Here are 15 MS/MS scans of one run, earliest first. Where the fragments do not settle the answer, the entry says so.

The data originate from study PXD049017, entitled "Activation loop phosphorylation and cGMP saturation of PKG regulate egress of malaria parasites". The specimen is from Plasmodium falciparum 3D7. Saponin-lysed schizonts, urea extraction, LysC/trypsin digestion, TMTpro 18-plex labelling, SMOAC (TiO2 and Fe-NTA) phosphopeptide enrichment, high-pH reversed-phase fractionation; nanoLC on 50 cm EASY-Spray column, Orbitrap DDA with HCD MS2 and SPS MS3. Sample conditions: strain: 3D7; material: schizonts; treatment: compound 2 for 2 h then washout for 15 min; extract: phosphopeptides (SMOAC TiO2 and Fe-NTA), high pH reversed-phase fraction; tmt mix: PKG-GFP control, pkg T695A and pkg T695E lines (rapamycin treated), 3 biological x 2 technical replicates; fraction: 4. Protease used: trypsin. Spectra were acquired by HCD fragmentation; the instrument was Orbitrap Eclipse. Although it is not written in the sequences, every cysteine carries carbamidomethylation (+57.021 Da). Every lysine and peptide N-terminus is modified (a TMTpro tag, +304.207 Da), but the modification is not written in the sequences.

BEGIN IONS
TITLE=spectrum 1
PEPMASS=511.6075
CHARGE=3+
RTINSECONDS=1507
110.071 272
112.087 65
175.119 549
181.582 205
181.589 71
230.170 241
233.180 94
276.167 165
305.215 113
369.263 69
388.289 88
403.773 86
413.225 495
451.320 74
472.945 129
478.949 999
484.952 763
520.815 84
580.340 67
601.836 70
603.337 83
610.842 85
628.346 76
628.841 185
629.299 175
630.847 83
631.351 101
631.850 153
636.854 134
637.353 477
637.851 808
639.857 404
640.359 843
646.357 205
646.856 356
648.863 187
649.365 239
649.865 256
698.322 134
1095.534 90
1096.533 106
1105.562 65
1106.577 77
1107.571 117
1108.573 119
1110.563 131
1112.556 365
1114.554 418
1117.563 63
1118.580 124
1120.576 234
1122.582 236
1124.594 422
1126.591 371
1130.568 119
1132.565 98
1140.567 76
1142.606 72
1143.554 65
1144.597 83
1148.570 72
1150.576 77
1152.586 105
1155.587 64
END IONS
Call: KS(+79.97)SEHTR (prob. 98%)
Peak annotations:
* 110.071 = imm(H)
* 112.087 = imm(R-NH3)
* 175.119 = y1
* 276.167 = y2
* 305.215 = tag ion
* 369.263 = b1++
* 403.773 = b2-H3PO4++
* 413.225 = y3
* 478.949 = parent-H3PO4+++
* 580.340 = b5-H3PO4++
* 629.299 = y5
* 698.322 = y6-H3PO4

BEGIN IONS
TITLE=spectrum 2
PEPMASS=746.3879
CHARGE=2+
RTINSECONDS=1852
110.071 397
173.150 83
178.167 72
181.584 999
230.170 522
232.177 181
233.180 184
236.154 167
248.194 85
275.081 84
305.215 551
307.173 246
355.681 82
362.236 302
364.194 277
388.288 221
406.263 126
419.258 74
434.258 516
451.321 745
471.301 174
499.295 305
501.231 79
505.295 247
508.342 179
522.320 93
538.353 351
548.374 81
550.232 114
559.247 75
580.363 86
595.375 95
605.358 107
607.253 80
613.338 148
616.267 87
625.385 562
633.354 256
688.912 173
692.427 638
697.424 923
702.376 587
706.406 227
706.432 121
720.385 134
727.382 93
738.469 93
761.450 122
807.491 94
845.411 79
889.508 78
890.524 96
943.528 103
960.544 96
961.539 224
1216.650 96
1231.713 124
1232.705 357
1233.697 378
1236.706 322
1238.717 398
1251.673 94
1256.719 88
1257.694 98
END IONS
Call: EAQS(+79.97)PSGK (prob. 99%)
Peak annotations:
* 305.215 = tag ion
* 406.263 = a1
* 434.258 = b1
* 451.321 = y1
* 505.295 = b2
* 508.342 = y2
* 595.375 = y3
* 605.358 = a3
* 633.354 = b3
* 692.427 = y4
* 702.376 = b4-H3PO4
* 761.450 = y5-H3PO4
* 889.508 = y6-H3PO4
* 960.544 = y7-H3PO4

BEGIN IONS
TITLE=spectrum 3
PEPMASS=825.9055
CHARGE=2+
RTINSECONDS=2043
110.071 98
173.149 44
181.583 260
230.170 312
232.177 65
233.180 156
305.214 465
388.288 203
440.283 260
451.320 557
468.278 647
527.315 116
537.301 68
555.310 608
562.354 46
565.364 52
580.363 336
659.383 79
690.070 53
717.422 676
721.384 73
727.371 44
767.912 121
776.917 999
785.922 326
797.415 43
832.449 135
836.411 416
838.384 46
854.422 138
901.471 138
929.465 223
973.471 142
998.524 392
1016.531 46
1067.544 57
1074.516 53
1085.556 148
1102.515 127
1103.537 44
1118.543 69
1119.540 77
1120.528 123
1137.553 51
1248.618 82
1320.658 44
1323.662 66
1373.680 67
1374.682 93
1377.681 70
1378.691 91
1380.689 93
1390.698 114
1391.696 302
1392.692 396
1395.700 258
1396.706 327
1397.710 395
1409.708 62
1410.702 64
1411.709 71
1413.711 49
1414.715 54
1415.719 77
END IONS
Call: YSPS(+79.97)DHEK (prob. 99%)
Peak annotations:
* 110.071 = imm(H)
* 305.214 = tag ion
* 440.283 = a1
* 451.320 = y1
* 468.278 = b1
* 527.315 = a2
* 537.301 = b2-H2O
* 555.310 = b2
* 562.354 = y2-H2O
* 580.363 = y2
* 717.422 = y3
* 721.384 = b4-H3PO4
* 776.917 = parent-H3PO4++
* 832.449 = y4
* 836.411 = b5-H3PO4
* 901.471 = y5-H3PO4
* 973.471 = b6-H3PO4
* 998.524 = y6-H3PO4
* 1085.556 = y7-H3PO4
* 1102.515 = b7-H3PO4

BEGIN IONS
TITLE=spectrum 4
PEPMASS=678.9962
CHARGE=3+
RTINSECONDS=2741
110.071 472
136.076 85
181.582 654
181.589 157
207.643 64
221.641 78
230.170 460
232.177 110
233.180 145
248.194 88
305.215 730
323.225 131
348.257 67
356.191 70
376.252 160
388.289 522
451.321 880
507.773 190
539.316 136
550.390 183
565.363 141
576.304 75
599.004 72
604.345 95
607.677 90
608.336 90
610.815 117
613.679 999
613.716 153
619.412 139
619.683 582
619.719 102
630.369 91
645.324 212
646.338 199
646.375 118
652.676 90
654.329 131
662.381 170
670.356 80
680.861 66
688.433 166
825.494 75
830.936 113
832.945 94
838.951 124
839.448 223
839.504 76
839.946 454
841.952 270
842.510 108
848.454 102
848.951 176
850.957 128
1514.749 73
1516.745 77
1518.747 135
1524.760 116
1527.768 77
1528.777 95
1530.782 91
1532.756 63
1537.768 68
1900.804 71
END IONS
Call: AYMTSRHS(+79.97)S(+79.97)VK (prob. 98%)
Peak annotations:
* 110.071 = imm(H)
* 136.076 = imm(Y)
* 305.215 = tag ion
* 348.257 = a1
* 376.252 = b1
* 451.321 = y1
* 507.773 = b6++
* 539.316 = b2
* 550.390 = y2
* 576.304 = b7++
* 610.815 = b8-H3PO4++
* 619.412 = y3-H3PO4
* 646.338 = parent-H3PO4+++
* 670.356 = b3

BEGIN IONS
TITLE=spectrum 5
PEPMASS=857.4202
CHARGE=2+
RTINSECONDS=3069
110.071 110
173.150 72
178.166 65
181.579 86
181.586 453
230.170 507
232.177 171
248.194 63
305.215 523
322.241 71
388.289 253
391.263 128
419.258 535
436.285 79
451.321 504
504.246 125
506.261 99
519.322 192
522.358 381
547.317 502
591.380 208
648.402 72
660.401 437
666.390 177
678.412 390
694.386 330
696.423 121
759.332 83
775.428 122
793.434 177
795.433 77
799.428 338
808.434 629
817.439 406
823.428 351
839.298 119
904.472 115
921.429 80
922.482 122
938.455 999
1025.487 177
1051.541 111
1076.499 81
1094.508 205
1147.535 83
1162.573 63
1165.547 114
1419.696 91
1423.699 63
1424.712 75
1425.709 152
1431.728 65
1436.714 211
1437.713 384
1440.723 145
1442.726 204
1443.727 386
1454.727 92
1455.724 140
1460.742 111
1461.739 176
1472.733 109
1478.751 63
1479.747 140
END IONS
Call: NQFEDSS(+79.97)AK (prob. 99%)
Peak annotations:
* 305.215 = tag ion
* 391.263 = a1
* 419.258 = b1
* 451.321 = y1
* 519.322 = a2
* 522.358 = y2
* 547.317 = b2
* 591.380 = y3-H3PO4
* 666.390 = a3
* 678.412 = y4-H3PO4
* 694.386 = b3
* 793.434 = y5-H3PO4
* 795.433 = a4
* 808.434 = parent-H3PO4++
* 823.428 = b4
* 921.429 = b5-NH3
* 922.482 = y6-H3PO4
* 938.455 = b5
* 1025.487 = b6
* 1094.508 = b7-H3PO4
* 1165.547 = b8-H3PO4

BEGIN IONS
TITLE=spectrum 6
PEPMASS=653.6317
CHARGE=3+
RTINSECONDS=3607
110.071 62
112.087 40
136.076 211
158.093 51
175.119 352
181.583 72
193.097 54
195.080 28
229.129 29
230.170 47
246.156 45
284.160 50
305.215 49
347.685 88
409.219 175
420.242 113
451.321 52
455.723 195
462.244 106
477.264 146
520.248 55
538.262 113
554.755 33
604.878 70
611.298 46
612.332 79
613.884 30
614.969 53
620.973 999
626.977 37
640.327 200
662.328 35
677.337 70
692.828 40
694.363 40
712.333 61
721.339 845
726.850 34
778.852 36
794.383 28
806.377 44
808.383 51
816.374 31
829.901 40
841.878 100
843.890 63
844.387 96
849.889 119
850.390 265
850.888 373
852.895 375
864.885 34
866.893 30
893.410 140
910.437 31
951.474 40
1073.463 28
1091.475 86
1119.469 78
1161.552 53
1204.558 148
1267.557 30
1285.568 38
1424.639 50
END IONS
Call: DGYLS(+79.97)ESEREYAR (prob. 99%)
Peak annotations:
* 112.087 = imm(R-NH3)
* 136.076 = imm(Y)
* 158.093 = y1-NH3
* 175.119 = y1
* 229.129 = y2-NH3
* 246.156 = y2
* 305.215 = tag ion
* 347.685 = y5++
* 409.219 = y3
* 420.242 = b1
* 455.723 = y7++
* 477.264 = b2
* 520.248 = y8++
* 538.262 = y4
* 554.755 = y9-H3PO4++
* 611.298 = y10-H3PO4++
* 612.332 = a3
* 620.973 = parent-H3PO4+++
* 640.327 = b3
* 662.328 = b9-H3PO4++
* 677.337 = y5-NH3
* 692.828 = y11-H3PO4++
* 694.363 = y5
* 721.339 = y12-H3PO4++
* 726.850 = b10-H3PO4++
* 806.377 = y6-NH3
* 808.383 = b11-H3PO4++
* 893.410 = y7-NH3
* 910.437 = y7
* 951.474 = b6-H3PO4

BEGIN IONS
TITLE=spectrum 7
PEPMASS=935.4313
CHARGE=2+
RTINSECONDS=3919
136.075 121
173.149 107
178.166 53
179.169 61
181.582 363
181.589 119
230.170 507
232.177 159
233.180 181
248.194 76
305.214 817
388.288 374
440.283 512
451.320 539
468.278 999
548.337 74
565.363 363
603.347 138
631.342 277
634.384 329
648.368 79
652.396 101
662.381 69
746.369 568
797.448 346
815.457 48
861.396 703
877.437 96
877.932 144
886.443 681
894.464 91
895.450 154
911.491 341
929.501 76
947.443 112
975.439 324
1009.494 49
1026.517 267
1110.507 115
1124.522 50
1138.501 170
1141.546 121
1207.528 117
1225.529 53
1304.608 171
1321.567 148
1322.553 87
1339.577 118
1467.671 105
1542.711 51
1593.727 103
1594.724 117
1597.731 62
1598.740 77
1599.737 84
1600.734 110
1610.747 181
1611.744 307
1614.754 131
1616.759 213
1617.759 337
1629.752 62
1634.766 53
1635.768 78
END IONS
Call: YYDDNYS(+79.97)NK (prob. 99%)
Peak annotations:
* 136.075 = imm(Y)
* 305.214 = tag ion
* 440.283 = a1
* 451.320 = y1
* 468.278 = b1
* 548.337 = y2-NH3
* 565.363 = y2
* 603.347 = a2
* 631.342 = b2
* 634.384 = y3-H3PO4
* 746.369 = b3
* 797.448 = y4-H3PO4
* 861.396 = b4
* 886.443 = parent-H3PO4++
* 911.491 = y5-H3PO4
* 947.443 = a5
* 975.439 = b5
* 1026.517 = y6-H3PO4
* 1110.507 = a6
* 1138.501 = b6
* 1141.546 = y7-H3PO4
* 1207.528 = b7-H3PO4
* 1304.608 = y8-H3PO4
* 1321.567 = b8-H3PO4

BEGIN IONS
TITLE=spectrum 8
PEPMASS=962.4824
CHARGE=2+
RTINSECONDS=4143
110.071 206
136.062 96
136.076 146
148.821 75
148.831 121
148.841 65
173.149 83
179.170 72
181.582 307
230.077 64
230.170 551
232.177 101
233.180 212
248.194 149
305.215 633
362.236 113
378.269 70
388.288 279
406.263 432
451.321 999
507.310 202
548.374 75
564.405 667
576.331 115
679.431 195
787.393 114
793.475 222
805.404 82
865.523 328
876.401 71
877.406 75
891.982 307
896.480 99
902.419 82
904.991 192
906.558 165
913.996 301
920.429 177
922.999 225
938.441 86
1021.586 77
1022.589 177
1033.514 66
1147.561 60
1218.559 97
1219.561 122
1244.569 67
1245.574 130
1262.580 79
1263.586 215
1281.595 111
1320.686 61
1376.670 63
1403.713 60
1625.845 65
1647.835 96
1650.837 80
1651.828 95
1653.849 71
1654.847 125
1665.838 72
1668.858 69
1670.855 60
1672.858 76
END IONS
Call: TTS(+79.97)NDDINDIK (prob. 98%)
Peak annotations:
* 305.215 = tag ion
* 378.269 = a1
* 406.263 = b1
* 451.321 = y1
* 507.310 = b2
* 564.405 = y2
* 576.331 = b3-H3PO4
* 679.431 = y3
* 793.475 = y4
* 805.404 = b5-H3PO4
* 906.558 = y5
* 920.429 = b6-H3PO4
* 1021.586 = y6
* 1033.514 = b7-H3PO4
* 1147.561 = b8-H3PO4
* 1262.580 = b9-H3PO4

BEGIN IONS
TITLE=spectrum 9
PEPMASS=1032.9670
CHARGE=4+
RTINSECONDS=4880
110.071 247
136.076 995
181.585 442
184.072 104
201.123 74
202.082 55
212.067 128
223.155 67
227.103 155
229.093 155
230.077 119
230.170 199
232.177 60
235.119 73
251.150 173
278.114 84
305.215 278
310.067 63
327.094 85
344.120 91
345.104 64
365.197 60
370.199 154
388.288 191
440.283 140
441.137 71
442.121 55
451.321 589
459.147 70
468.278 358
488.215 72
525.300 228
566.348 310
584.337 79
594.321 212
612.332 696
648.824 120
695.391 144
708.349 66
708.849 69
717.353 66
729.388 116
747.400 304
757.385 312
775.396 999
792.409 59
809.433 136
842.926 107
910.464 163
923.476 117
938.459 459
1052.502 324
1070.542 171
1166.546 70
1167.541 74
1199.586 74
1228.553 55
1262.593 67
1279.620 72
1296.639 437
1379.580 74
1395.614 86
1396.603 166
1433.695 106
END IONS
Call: YGSYYNNNDIS(+79.97)NSNNNNIHLHPEFNNEDK (prob. 55%); or YGSYYNNNDISNS(+79.97)NNNNIHLHPEFNNEDK (prob. 45%)
Peak annotations, assuming the first:
* 110.071 = imm(H)
* 136.076 = imm(Y)
* 184.072 = internal NS-H2O
* 202.082 = internal NS
* 223.155 = internal IH-CO
* 227.103 = internal PE
* 229.093 = internal NN
* 230.077 = internal ND
* 235.119 = internal HP
* 251.150 = internal IH
* 278.114 = internal YN
* 305.215 = tag ion
* 344.120 = internal NND
* 440.283 = a1
* 451.321 = y1
* 468.278 = b1
* 488.215 = internal PEFN
* 525.300 = b2
* 566.348 = y2
* 584.337 = a3
* 594.321 = b3-H2O
* 612.332 = b3
* 648.824 = y8++
* 695.391 = y3
* 708.349 = y9-H2O++
* 708.849 = y9-H2O++ M+1
* 717.353 = y9++
* 747.400 = a4
* 757.385 = b4-H2O
* 775.396 = b4
* 792.409 = y4-NH3
* 809.433 = y4
* 910.464 = a5
* 923.476 = y5
* 938.459 = b5
* 1052.502 = b6
* 1070.542 = y6
* 1166.546 = b7
* 1167.541 = b7 M+1
* 1199.586 = y7
* 1279.620 = y8-NH3
* 1296.639 = y8
* 1395.614 = b9
* 1433.695 = y9

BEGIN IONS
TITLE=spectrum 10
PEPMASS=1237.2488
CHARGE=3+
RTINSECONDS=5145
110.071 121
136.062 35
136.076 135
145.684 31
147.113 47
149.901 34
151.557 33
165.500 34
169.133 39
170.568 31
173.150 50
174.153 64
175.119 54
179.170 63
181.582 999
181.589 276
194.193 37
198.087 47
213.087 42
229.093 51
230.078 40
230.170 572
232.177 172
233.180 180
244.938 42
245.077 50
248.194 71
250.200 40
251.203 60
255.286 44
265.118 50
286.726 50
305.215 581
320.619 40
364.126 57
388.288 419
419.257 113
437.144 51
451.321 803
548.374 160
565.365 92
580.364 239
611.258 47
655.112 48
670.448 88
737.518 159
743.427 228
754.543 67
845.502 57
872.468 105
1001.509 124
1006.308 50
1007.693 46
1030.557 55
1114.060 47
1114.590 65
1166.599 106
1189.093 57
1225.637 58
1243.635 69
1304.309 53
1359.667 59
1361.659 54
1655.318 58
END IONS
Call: KKTS(+79.97)CS(+79.97)ENNDDDEIEEYEK (prob. 70%); or KKT(+79.97)SCS(+79.97)ENNDDDEIEEYEK (prob. 30%)
Peak annotations, assuming the first:
* 136.076 = imm(Y)
* 305.215 = tag ion
* 451.321 = y1
* 580.364 = y2
* 670.448 = b4-H3PO4++
* 737.518 = b1
* 743.427 = y3
* 872.468 = y4
* 1001.509 = y5
* 1114.590 = y6
* 1225.637 = y7-H2O
* 1243.635 = y7

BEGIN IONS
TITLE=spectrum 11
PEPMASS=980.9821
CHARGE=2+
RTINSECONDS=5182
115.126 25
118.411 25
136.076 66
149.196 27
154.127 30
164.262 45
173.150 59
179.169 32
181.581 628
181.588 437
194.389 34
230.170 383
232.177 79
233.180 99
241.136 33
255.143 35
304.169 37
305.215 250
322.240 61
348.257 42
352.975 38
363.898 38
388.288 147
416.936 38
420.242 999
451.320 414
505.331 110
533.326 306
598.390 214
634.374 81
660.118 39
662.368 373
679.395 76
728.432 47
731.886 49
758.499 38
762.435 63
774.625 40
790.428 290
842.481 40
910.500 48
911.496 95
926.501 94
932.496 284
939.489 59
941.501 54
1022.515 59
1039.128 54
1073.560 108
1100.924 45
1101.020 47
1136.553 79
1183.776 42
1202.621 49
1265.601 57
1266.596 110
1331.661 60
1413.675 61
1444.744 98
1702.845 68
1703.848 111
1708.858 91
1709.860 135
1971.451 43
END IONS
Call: DIEQYS(+79.97)NEFK (prob. 99%)
Peak annotations:
* 136.076 = imm(Y)
* 305.215 = tag ion
* 420.242 = b1
* 451.320 = y1
* 505.331 = a2
* 533.326 = b2
* 598.390 = y2
* 634.374 = a3
* 662.368 = b3
* 762.435 = a4
* 790.428 = b4
* 910.500 = y5-H3PO4
* 1022.515 = b6-H3PO4
* 1073.560 = y6-H3PO4
* 1136.553 = b7-H3PO4
* 1265.601 = b8-H3PO4

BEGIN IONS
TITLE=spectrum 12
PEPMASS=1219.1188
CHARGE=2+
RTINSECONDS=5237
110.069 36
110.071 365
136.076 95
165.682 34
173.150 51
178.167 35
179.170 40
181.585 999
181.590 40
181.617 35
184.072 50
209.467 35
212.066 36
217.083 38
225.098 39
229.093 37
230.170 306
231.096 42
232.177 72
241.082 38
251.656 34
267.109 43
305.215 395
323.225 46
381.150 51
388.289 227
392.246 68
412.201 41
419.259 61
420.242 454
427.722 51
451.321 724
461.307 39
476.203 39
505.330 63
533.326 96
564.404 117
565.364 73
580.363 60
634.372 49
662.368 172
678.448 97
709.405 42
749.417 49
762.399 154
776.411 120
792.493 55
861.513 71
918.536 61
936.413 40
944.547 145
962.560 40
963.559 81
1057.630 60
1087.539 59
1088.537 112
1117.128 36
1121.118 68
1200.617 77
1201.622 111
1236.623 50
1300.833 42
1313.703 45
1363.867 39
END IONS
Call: DLENM(+15.99)NNIITS(+79.97)NNIK (prob. 90%); or DLENM(+15.99)NNIIT(+79.97)SNNIK (prob. 10%)
Peak annotations, assuming the first:
* 305.215 = tag ion
* 392.246 = a1
* 420.242 = b1
* 451.321 = y1
* 505.330 = a2
* 533.326 = b2
* 564.404 = y2
* 634.372 = a3
* 662.368 = b3
* 678.448 = y3
* 776.411 = b4
* 792.493 = y4
* 861.513 = y5-H3PO4
* 962.560 = y6-H3PO4
* 1087.539 = b7-CH4SO
* 1200.617 = b8-CH4SO
* 1201.622 = b8-CH4SO M+1
* 1313.703 = b9-CH4SO

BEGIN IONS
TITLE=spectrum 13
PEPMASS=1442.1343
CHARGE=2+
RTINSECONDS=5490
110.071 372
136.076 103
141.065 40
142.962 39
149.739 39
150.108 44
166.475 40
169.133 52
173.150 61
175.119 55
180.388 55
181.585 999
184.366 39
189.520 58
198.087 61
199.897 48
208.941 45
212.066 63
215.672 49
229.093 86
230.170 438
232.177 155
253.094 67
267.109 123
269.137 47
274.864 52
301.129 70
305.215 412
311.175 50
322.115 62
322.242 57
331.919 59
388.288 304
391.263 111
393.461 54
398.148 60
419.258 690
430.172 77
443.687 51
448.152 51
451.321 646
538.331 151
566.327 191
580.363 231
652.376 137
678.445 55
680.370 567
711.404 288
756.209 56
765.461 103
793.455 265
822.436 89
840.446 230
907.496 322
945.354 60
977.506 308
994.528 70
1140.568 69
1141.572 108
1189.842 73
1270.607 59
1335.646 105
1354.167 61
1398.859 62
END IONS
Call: NFNLNSS(+79.97)T(+79.97)GTNEYHEMEK (prob. 35%); or NFNLNSS(+79.97)TGT(+79.97)NEYHEMEK (prob. 35%); or NFNLNSST(+79.97)GT(+79.97)NEYHEMEK (prob. 10%); or NFNLNS(+79.97)S(+79.97)TGTNEYHEMEK (prob. 5%)
Peak annotations, assuming the first:
* 110.071 = imm(H)
* 136.076 = imm(Y)
* 267.109 = internal HE
* 301.129 = internal YH
* 305.215 = tag ion
* 391.263 = a1
* 398.148 = internal HEM
* 419.258 = b1
* 430.172 = internal EYH
* 451.321 = y1
* 538.331 = a2
* 566.327 = b2
* 580.363 = y2
* 652.376 = a3
* 680.370 = b3
* 711.404 = y3
* 765.461 = a4
* 793.455 = b4
* 822.436 = y4-H2O
* 840.446 = y4
* 907.496 = b5
* 977.506 = y5
* 994.528 = b6
* 1140.568 = y6

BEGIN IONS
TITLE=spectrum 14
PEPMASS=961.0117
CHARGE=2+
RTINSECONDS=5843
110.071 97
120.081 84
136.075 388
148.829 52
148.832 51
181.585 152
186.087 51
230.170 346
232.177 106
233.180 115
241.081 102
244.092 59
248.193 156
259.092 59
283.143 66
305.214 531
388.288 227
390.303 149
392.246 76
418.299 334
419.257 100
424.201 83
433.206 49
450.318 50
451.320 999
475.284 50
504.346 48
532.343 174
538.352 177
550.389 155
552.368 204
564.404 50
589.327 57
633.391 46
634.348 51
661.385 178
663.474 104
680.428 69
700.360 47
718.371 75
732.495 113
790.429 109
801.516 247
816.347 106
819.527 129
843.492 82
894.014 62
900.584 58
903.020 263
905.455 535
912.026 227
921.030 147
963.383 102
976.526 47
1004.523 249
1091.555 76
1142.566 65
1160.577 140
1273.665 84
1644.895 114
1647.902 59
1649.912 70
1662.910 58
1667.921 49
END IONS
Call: LNEEDVSS(+79.97)LVK (prob. 98%)
Peak annotations:
* 241.081 = internal EE-H2O
* 244.092 = internal NE
* 259.092 = internal EE
* 305.214 = tag ion
* 390.303 = a1
* 418.299 = b1
* 451.320 = y1
* 504.346 = a2
* 532.343 = b2
* 550.389 = y2
* 633.391 = a3
* 661.385 = b3
* 663.474 = y3
* 732.495 = y4-H3PO4
* 790.429 = b4
* 819.527 = y5-H3PO4
* 905.455 = b5
* 912.026 = parent-H3PO4++
* 976.526 = a6
* 1004.523 = b6
* 1091.555 = b7
* 1160.577 = b8-H3PO4
* 1273.665 = b9-H3PO4

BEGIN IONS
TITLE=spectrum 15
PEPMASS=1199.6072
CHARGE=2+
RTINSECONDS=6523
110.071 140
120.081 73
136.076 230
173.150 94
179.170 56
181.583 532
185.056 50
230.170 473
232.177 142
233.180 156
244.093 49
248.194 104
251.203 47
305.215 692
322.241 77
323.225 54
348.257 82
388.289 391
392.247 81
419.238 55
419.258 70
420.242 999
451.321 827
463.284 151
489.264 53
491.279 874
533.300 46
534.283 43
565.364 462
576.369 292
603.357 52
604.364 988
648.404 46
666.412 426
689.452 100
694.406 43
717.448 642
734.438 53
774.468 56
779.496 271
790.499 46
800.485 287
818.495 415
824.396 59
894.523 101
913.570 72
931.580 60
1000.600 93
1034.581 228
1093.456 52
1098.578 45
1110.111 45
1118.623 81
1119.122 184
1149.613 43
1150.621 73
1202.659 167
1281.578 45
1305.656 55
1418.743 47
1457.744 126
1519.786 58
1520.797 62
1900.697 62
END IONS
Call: DALLTLS(+79.97)SDGM(+15.99)DITNK (prob. 70%); or DALLTLSS(+79.97)DGM(+15.99)DITNK (prob. 30%)
Peak annotations, assuming the first:
* 305.215 = tag ion
* 392.247 = a1
* 420.242 = b1
* 451.321 = y1
* 463.284 = a2
* 491.279 = b2
* 565.364 = y2
* 576.369 = a3
* 604.364 = b3
* 648.404 = y3-H2O
* 666.412 = y3
* 689.452 = a4
* 717.448 = b4
* 779.496 = y4
* 790.499 = a5
* 800.485 = b5-H2O
* 818.495 = b5
* 894.523 = y5
* 913.570 = b6-H2O
* 931.580 = b6
* 1000.600 = b7-H3PO4
* 1034.581 = y7-CH4SO
* 1098.578 = b7
* 1149.613 = y8-CH4SO
* 1150.621 = parent-H3PO4++
* 1202.659 = b9-H3PO4